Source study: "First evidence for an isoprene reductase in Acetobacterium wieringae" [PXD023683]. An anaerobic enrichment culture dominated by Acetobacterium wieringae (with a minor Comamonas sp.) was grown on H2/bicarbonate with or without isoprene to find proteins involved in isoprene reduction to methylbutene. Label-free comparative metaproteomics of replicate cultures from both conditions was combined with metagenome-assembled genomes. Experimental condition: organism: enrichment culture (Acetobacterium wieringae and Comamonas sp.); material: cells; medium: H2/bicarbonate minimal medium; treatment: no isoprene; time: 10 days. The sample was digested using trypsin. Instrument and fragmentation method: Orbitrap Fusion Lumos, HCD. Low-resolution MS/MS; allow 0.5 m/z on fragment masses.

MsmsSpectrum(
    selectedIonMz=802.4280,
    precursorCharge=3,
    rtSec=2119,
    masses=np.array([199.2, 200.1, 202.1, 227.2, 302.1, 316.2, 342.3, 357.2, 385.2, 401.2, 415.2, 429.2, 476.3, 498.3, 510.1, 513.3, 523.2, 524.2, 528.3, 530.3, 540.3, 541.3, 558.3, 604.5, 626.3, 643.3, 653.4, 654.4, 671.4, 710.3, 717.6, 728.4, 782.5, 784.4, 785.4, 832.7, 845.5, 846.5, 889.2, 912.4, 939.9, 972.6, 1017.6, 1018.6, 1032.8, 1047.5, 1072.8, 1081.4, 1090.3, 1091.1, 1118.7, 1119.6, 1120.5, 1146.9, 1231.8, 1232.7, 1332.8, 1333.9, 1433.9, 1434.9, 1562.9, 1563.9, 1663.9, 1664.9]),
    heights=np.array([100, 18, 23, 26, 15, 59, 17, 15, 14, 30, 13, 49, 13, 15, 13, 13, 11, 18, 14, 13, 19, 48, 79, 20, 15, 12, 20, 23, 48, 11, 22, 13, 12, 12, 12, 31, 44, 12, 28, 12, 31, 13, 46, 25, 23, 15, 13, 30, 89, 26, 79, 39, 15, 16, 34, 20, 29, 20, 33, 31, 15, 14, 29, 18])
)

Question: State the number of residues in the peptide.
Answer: It contains 23 residues.

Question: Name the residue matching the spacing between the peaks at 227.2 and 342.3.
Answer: The separation is 115.1, consistent with aspartate (D) at residue mass 115.0.

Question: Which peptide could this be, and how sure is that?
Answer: IIDGETLTETTITGDGAIKDTLK 99%

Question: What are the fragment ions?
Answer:
199.2 a2
227.2 b2
342.3 b3
476.3 y4
528.3 b5
604.5 y5
717.6 y6 or y14²⁺
832.7 y16²⁺
845.5 y8
846.5 y8 M+1
889.2 y17²⁺
939.9 y18²⁺
972.6 b9
1017.6 y10
1018.6 y10 M+1
1032.8 y20²⁺
1090.3 y21²⁺
1118.7 y11
1119.6 y11 M+1
1146.9 y22²⁺
1231.8 y12
1232.7 y12 M+1
1332.8 y13
1333.9 y13 M+1
1433.9 y14
1434.9 y14 M+1
1562.9 y15
1563.9 y15 M+1
1663.9 y16
1664.9 y16 M+1

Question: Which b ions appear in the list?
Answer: b2, b3, b5 and b9.

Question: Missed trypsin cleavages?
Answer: The chain stayed uncut after K19, which makes 1.

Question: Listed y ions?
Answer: y4, y5, y8, y10, y11, y12, y13, y14, y15, y16, y17, y18, y20, y21 and y22.

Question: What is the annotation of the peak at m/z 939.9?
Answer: The signal at m/z 939.9 corresponds to y18²⁺, namely the last 18 residues (TLTETTITGDGAIKDTLK), charge 2+.